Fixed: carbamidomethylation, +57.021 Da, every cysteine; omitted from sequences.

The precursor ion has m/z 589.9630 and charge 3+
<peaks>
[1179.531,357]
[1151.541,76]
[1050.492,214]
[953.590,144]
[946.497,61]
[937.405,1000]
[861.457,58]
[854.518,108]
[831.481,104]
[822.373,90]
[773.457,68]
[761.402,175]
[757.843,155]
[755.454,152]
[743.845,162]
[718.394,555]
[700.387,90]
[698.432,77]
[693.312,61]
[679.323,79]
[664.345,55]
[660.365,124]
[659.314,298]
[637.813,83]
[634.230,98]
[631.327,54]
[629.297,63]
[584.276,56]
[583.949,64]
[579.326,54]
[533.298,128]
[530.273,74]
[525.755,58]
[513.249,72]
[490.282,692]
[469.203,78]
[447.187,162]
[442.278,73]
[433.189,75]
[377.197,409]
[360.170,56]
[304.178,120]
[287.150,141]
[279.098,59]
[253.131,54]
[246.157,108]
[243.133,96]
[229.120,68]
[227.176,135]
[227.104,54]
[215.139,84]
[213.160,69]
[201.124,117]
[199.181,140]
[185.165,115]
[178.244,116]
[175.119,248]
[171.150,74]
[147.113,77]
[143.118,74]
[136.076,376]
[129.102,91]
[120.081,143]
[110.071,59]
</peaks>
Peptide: FRPEEYDLEVIMAR (confident)
Modified residues: none
Elemental formula: C79H122N20O24S
Mass error: +0.6 ppm
Bond coverage: 11 of 13
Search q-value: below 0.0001
Order not fixed by the main ion series: F1-R2, P3-E4
Peaks accounted for:
m/z 120.081: immonium F
m/z 136.076: immonium Y
m/z 175.119: y1+
m/z 185.165: internal-VI-CO
m/z 201.124: internal-DL-CO
m/z 213.160: internal-VI
m/z 215.139: internal-LE-CO
m/z 227.104: internal-PE
m/z 229.120: internal-DL
m/z 243.133: internal-LE
m/z 246.157: y2+
m/z 279.098: internal-YD
m/z 287.150: b2-NH3+
m/z 304.178: b2+
m/z 360.170: y3-NH3+
m/z 377.197: y3+
m/z 469.203: b7++
m/z 490.282: y4+
m/z 513.249: b4-NH3+
m/z 525.755: b8++
m/z 530.273: b4+
m/z 659.314: b5+
m/z 700.387: y6-H2O+
m/z 718.394: y6+
m/z 822.373: b6+
m/z 831.481: y7+
m/z 937.405: b7+
m/z 946.497: y8+
m/z 1050.492: b8+
m/z 1151.541: a9+
m/z 1179.531: b9+
Probable co-eluting peptide: IIVVGPPLMIK (2+, m/z 590.38): y1+ 147.113, b2+ 227.176, y6+ 698.432, y7+ 755.454, y8+ 854.518, y9+ 953.590

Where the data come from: The analysed material came from Moorella thermoacetica ATCC 39073. Proteolysis was carried out with trypsin. Instrument used: Orbitrap Fusion Lumos. Fragmentation used: HCD.